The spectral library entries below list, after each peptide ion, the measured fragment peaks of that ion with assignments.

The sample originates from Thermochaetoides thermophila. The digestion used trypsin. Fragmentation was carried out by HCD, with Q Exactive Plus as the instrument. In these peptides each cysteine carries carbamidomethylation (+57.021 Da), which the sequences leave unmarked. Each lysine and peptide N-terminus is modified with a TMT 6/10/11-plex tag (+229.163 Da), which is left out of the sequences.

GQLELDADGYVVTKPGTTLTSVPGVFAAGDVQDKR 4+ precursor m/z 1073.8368
119.315	8	?
119.342	14	?
119.348	7	?
119.370	16	?
119.376	6	?
119.398	13	?
119.404	6	?
136.075	11	Imm-Y
173.466	21	?
175.119	8	y1
230.169	26	whole tag
266.691	54	y2^2
437.768	29	y5^2
528.331	7	b3
532.375	22	y2
564.789	6	?
646.322	6	?
657.375	20	b4
739.398	8	?
770.457	10	b5
794.934	58	y13^2
874.532	7	y5
885.484	24	b6
887.989	7	y15^2
901.510	8	y22^3
935.197	6	y23^3
935.527	14	y23^3 isotope
938.513	8	y16^2
952.532	6	?
960.546	14	?
965.535	16	b14-H2O^2
968.218	10	y24^3
974.044	9	?
974.541	100	b14^2
1046.577	11	y7
1063.087	16	?
1063.329	12	?
1069.338	15	prec-H2O^4
1069.586	21	prec-NH3^4
1069.836	25	prec-NH3^4 isotope
1071.550	27	b8
1117.612	10	y8
1128.571	21	b9
1136.621	12	y29^3
1152.619	7	b18^2
1173.134	57	y21^2
1188.652	9	y9
1213.000	8	?
1291.631	12	b10
1294.196	11	b21-H2O^2
1303.206	14	b21^2
1335.726	13	y10
1338.744	6	?
1343.737	14	b22-H2O^2
1352.743	22	b22^2
1355.732	6	?
1373.405	11	b34^3
1378.747	8	?
1390.705	10	b11
1402.287	7	y23^2
1489.771	8	b12
1588.859	26	y13
1590.837	10	?
1881.491	11	?
Probability correct: 99%

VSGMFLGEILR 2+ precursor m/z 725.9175
102.055	5	Imm-E
112.087	4	Imm-R-NH3
120.081	9	Imm-F
156.113	5	?
158.092	10	y1-NH3
173.149	6	?
173.466	7	?
175.119	82	y1
186.153	5	?
187.071	6	internal GE
199.180	4	internal IL-CO
227.175	5	internal IL
230.170	96	whole tag
248.180	5	?
271.176	22	y2-NH3
274.187	7	?
288.202	8	y2
300.154	9	internal LGE
301.243	50	a1
329.238	55	b1
376.275	6	?
384.259	7	y3-NH3
386.138	7	?
401.286	36	y3
416.270	21	b2
432.746	8	?
447.312	4	?
461.256	13	?
473.291	15	b3
576.337	11	a4
587.350	12	y5
600.361	9	?
604.332	36	b4
635.390	6	?
635.879	14	?
700.436	12	y6
704.910	4	?
710.911	5	?
716.913	24	prec-H2O^2
722.317	5	?
723.404	8	a5
740.944	4	?
751.399	67	b5
797.968	5	?
820.474	7	?
836.493	4	a6
847.503	17	y7
864.484	32	b6
921.506	31	b7
978.545	8	y8
1022.553	14	a8
1035.565	25	y9
1049.541	4	?
1050.548	99	b8
1122.596	100	y10
1135.635	6	a9
1163.632	27	b9
1221.664	27	?
1276.704	15	b10
1278.686	8	?
1292.704	25	?
1293.702	76	?
1295.712	60	?
1296.711	94	?
Probability correct: 99%

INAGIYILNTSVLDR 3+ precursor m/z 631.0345
120.080	5	?
136.075	54	Imm-Y
159.091	2	?
173.464	6	?
173.473	2	?
175.118	19	y1
183.149	2	?
199.180	3	internal IL-CO
216.097	3	internal NT
227.175	2	internal IL
228.133	3	internal LN
230.169	5	whole tag
248.181	2	?
249.159	8	internal IY-CO
264.670	2	?
273.119	2	y2-NH3
277.154	3	internal IY
290.144	3	y2
293.181	2	?
315.258	2	a1
339.202	2	?
343.253	5	b1
349.723	3	?
376.275	7	?
384.186	2	?
386.201	3	y3-NH3
403.228	7	y3
410.238	2	?
431.255	3	?
457.296	5	b2
473.328	2	?
502.297	8	y4
523.344	5	?
528.332	4	b3
584.352	2	?
585.354	46	b4
589.328	19	y5
611.370	2	?
628.397	5	?
646.410	3	?
651.401	2	?
670.444	14	a5
690.377	20	y6
697.435	4	?
698.438	100	b5
727.465	3	?
773.426	3	?
786.409	10	y7-H2O
787.395	16	y7-NH3
804.419	62	y7
817.512	2	?
833.506	6	a6
855.529	4	?
860.501	3	?
861.501	89	b6
899.492	8	y8-H2O
900.478	15	y8-NH3
917.503	47	y8
946.586	2	a7
974.585	24	b7
1013.561	5	y9-NH3
1030.587	13	y9
1087.671	5	b8
1193.650	6	y10
Probability correct: 99%